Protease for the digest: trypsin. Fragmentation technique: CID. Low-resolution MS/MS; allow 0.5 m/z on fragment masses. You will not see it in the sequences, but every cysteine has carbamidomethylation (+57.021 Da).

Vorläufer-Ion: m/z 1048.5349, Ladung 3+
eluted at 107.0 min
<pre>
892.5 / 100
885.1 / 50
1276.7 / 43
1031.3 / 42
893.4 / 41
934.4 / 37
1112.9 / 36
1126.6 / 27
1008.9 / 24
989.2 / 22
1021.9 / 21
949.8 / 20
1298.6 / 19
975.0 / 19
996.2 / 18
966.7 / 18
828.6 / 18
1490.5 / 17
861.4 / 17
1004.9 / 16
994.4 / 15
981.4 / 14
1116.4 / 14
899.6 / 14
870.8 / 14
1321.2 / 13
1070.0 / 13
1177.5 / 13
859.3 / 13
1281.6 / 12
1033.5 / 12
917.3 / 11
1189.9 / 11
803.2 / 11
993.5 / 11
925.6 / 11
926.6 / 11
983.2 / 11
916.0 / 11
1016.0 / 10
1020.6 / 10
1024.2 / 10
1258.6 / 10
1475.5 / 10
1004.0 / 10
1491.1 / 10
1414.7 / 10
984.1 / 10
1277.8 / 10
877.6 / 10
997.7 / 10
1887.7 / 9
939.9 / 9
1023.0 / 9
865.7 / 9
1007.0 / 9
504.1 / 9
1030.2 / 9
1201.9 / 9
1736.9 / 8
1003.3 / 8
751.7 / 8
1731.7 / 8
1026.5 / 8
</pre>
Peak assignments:
* 828.6 = b16^2
* 885.1 = b17^2
* 892.5 = y8
* 893.4 = y8 iso1
* 925.6 = b18-H2O^2
* 934.4 = b18^2
* 975.0 = b19-H2O^2
* 981.4 = b9-H2O
* 1070.0 = b21^2
* 1126.6 = b22^2
* 1177.5 = y11
* 1258.6 = y12-H2O
* 1276.7 = y12
* 1277.8 = y12 iso1
* 1281.6 = b12-NH3
* 1298.6 = b12
* 1321.2 = b25^2
* 1491.1 = y29^2
Best match: YAAIFNFGDSLVDAGNLVVDGIPEYLATAK, tentative, 60%
Precursor neutral mass: 3142.583 Da